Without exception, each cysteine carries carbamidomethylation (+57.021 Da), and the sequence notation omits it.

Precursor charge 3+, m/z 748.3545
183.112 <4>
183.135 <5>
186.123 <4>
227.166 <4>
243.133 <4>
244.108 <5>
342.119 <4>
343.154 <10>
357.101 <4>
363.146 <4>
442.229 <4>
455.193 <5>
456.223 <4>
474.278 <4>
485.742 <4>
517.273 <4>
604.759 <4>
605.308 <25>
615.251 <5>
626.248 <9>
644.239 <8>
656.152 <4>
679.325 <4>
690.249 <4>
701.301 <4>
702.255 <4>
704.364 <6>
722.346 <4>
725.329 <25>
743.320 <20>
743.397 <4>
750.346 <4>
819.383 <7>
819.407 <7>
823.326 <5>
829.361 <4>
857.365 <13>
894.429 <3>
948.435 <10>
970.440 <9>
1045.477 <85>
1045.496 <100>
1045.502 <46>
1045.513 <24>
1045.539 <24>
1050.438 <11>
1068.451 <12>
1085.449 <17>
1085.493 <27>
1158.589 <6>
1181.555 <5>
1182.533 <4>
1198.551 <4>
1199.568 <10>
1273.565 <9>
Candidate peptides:
1. ELDDGNVNLDIPEDVMEAVR [99%]
Mods: none
Elemental formula: C93H151N25O37S
Theoretical neutral mass: 2242.0423 Da
Order not shown by the fragments: E1-L2, D3-N6, E17-R20
Fragment assignments: 243.133 [b2]; 442.229 [internal VNLD]; 455.193 [b4-H2O]; 474.278 [y4]; 605.308 [y5]; 626.248 [b6-H2O]; 644.239 [b6]; 704.364 [y6]; 725.329 [b7-H2O]; 743.320 [b7]; 819.407 [y7]; 829.361 [a8]; 857.365 [b8]; 948.435 [y8]; 970.440 [b9]; 1045.496 [y9]; 1068.451 [b10-NH3]; 1085.493 [b10]; 1158.589 [y10]; 1181.555 [b11-NH3]; 1198.551 [b11]; 1273.565 [y11]

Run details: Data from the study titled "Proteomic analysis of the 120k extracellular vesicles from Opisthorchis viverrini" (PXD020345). The analysed material came from Opisthorchis viverrini. Experimental condition: material: 120k extracellular vesicles from adult worm excretory/secretory products; medium: RPMI 1640 with 1% glucose; extract: intravesicular cargo proteins (sonication release); fraction: gel slice 2. The enzyme used for digestion was trypsin. The data come from TripleTOF 6600.